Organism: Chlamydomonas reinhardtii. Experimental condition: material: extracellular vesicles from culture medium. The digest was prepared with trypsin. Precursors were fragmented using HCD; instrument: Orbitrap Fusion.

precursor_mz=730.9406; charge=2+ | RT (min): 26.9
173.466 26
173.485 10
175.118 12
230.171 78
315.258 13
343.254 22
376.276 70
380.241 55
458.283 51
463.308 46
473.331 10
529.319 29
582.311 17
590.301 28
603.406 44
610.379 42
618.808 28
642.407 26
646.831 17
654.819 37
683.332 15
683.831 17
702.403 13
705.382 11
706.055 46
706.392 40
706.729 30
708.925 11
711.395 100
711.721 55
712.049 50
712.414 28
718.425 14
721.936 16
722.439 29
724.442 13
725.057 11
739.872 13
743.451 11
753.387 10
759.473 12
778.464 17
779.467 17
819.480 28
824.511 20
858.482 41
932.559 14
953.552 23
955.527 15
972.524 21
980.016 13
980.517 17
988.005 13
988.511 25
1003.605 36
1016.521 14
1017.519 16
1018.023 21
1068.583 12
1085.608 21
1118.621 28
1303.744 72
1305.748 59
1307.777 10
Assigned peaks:
376.276  y1
603.406  y3
718.425  y4
819.480  y5
932.559  y6
1003.605  y7
1118.621  y8
343.254  b1
458.283  b2
529.319  b3
642.407  b4
743.451  b5
858.482  b6
972.524  b7
1085.608  b8
1068.583  b8-NH3
315.258  a1
721.936  prec-H2O(2+)
722.439  prec-NH3(2+)
230.171  cleaved tag
ID: [TMT6plex]-LDALTDNIK[TMT6plex] (0.99)
Mods: a TMT 6/10/11-plex tag on the N-terminus and a TMT 6/10/11-plex tag on K9; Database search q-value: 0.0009; From protein: Hydroxyproline-rich cell wall protein (CHLRE_16g693601v5, A0A2K3CSD6); Protein positions: 41-49; Taxon: Chlamydomonas reinhardtii; Precursor neutral mass: 1459.867 Da; Order not fixed by the main ion series: none